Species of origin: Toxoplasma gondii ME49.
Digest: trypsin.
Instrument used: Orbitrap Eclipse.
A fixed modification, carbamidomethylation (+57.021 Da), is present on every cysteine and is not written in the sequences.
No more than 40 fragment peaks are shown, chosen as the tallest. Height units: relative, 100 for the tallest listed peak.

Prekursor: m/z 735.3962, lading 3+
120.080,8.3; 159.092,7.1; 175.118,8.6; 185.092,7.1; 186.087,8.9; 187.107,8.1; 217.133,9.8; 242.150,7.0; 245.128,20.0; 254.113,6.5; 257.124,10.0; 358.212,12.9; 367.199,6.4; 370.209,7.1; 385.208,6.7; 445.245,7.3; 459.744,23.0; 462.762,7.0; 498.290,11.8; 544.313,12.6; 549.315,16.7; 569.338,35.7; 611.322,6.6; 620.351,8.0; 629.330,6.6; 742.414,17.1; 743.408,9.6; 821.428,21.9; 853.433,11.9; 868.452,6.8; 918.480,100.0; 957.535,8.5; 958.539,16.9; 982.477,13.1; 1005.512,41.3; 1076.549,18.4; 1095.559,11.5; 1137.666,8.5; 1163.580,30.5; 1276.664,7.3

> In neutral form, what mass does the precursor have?
The m/z less the proton mass (1.00728), all multiplied by 3, is 2203.167 Da.

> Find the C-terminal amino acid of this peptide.
R (arginine).

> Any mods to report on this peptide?
The answer is no.

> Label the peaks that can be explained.
175.118 → y1
549.315 → y4
620.351 → y5
821.428 → y7
918.480 → y8
459.744 → y8 2+
1005.512 → y9
1076.549 → y10
1163.580 → y11
1276.664 → y12
187.107 → b2
544.313 → b5
185.092 → internal-SP
217.133 → internal-PF-CO
245.128 → internal-PF
358.212 → internal-PFL
385.208 → internal-LPSS
445.245 → internal-SPFL
498.290 → internal-PSSLL
629.330 → internal-PFLPSS
120.080 → immonium F

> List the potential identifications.
VSPFLPSSLLSASPSNAFQVR 99%
Probable co-eluting peptide: NAALEQLQLQLEYETAELK (3+, m/z 735.39): b2 186.087, b3 257.124, b4 370.209, y7 853.433, b8 868.452, y8 982.477, y9 1095.559